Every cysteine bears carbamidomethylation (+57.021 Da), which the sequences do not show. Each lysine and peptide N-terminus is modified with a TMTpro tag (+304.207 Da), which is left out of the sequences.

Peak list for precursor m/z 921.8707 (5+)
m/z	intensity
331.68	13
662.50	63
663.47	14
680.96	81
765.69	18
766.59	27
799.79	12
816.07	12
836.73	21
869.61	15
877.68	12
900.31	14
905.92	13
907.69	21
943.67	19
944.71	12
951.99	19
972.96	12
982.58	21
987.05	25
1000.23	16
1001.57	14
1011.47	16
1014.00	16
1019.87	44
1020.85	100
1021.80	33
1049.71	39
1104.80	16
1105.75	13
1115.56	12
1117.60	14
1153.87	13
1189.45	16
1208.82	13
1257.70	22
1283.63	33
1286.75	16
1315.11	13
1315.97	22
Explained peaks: 662.50 y3 +PNK; 331.68 y3++; 836.73 y5 +SS; 1000.23 y25+++; 1153.87 y29+++; 1020.85 b14++; 1315.97 b20++; 1104.80 y28+++ or y20++; 663.47 y3 isotope
Best hit: TFGGFASSSFGEQKPTGTFSSGGGSVASQGFGFSSPNK picked at isotope +1
P(correct): 65%
Lower-ranked matches: TFGGFASSSFGEQKPTGTFSSGGGSVASQ[Deamidated]GFGFSSPNK (prob. 10%); TFGGFASSSFGEQ[Deamidated]KPTGTFSSGGGSVASQGFGFSSPNK (prob. 5%)
Source protein: Nuclear pore complex protein Nup214 (NUP214, P35658); Position in protein: 1929-1966; Taxon: Homo sapiens; Precursor neutral mass: 4604.317 Da (M+1 peak)

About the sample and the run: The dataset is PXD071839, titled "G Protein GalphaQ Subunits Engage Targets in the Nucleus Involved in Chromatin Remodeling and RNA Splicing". Sample organism: Homo sapiens. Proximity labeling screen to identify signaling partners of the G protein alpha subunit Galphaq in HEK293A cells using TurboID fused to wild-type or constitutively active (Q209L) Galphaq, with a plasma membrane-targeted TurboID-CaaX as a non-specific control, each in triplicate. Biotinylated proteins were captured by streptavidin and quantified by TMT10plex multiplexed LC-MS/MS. The sample: strain: HEK293A; material: cells; extract: streptavidin pulldown of biotinylated proteins; multiplexed conditions: Galphaq(Q209L)-TurboID, Galphaq(wild type)-TurboID, TurboID-CaaX control. The peptides come from proteins digested with trypsin. Instrument: Orbitrap Fusion, CID. Fragments were measured at unit resolution, so match them within 0.5 m/z.